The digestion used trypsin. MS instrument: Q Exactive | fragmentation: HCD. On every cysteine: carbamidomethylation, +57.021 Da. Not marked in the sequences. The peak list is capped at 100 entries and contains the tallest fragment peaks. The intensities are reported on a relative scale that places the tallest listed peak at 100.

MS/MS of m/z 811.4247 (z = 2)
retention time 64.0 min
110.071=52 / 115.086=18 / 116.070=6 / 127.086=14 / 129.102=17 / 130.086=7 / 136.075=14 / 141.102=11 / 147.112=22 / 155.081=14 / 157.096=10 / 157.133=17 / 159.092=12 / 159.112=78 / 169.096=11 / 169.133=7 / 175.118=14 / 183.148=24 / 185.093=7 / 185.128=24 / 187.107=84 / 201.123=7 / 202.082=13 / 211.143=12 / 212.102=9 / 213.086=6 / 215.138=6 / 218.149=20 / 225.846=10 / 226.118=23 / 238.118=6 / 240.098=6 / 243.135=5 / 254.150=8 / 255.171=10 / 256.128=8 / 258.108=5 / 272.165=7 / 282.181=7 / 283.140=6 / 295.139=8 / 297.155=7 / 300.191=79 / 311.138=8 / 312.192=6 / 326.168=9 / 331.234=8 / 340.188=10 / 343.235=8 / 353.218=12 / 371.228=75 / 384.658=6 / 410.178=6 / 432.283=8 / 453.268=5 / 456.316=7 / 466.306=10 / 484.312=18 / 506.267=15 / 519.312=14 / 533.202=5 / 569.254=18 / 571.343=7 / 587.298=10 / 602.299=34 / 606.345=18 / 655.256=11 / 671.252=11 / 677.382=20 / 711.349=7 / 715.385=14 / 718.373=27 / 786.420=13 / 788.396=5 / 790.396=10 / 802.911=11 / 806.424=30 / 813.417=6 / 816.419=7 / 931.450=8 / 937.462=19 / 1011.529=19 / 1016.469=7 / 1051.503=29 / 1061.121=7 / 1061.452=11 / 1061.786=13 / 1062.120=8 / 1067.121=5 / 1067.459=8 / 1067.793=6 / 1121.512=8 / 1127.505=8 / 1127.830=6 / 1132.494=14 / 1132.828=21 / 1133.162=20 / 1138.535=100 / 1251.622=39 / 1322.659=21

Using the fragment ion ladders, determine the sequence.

With a charge of 2+, the precursor at m/z 811.4247 amounts to 1620.835 Da as a neutral molecule.

Reading from the C-terminal end, the y series starts at water plus a proton (19.018):
y1 147.112: +128.094 = K
y2 218.149: +71.037 = A
y3 331.234: +113.085 = L/I
y4 432.283: +101.049 = T
y5 519.312: +87.029 = S
y6 606.345: +87.033 = S
y7 677.382: +71.037 = A
y8 806.424: +129.042 = E
y9 937.462: +131.038 = M
y10 1051.503: +114.041 = N
y11 1138.535: +87.032 = S
y12 1251.622: +113.087 = L/I
y13 1322.659: +71.037 = A
Last y ion to MH+: 299.18 = perhaps L/I + W (order unknown)

b-ion ladder, read starting at the N-terminus, from a single proton (1.007):
b2 187.107: +186.100 = perhaps S + V (order unknown)
b3 300.191: +113.084 = L/I
b4 371.228: +71.037 = A
b5 484.312: +113.084 = L/I
b6 571.343: +87.031 = S
b8 816.419: +245.076 = perhaps M + N (order unknown)

From these steps alone: <gap 186.100>LALSNMEASSTLAK. L = Leu or Ile.

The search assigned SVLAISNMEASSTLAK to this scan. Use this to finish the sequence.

Gap 186.100 -> SV (186.100)
Its calculated mass is 1620.839 Da, and the precursor gives 1620.835.

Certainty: near certain
Peak assignments:
y1 147.112
y2 218.149
y3 331.234
y4 432.283
y5 519.312
y6 606.345
y7 677.382
y8 806.424
y9 937.462
y10 1051.503
y11 1138.535
y12 1251.622
y13 1322.659
y14^2+ 718.373
b2 187.107
b3 300.191
b4 371.228
b5 484.312
b6 571.343
b8 816.419
y1-18 129.102
y1-17 130.086
y2-17 201.123
y11-17 1121.512
b2-18 169.096
b3-18 282.181
b4-18 353.218
b5-18 466.306
a2 159.112
a4 343.235
a5 456.316
parent-17^2+ 802.911
int. LA-28 157.133
int. LA 185.128
int. SN 202.082
int. TL 215.138